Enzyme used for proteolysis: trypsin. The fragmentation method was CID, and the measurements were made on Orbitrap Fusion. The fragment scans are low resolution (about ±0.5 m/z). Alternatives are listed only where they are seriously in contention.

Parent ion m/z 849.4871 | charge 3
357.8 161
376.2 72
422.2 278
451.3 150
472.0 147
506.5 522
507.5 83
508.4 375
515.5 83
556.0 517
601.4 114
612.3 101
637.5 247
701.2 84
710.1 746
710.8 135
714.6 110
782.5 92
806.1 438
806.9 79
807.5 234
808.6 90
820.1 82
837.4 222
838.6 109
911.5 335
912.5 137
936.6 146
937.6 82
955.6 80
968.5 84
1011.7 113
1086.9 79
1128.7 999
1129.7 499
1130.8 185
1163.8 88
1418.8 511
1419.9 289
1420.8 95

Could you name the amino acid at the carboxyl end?
K, lysine.

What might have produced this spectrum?
(+304.21)-APQLEVSVPSANIEGLEGK(+304.21)
Estimated probability: 0.99

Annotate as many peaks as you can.
357.8	b4++
376.2	b1
451.3	y1
472.0	b6++
508.4	y2
515.5	b7++
601.4	b3
637.5	y3
710.1	y11++
714.6	b4
806.1	b13++
807.5	y5
808.6	y5 isotope
936.6	y6
937.6	y6 isotope
955.6	b16++
1128.7	b8
1129.7	b8 isotope
1163.8	y8
1418.8	y11
1419.9	y11 isotope

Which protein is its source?
Neuroblast differentiation-associated protein AHNAK (AHNAK, Q09666), residues 351 to 369.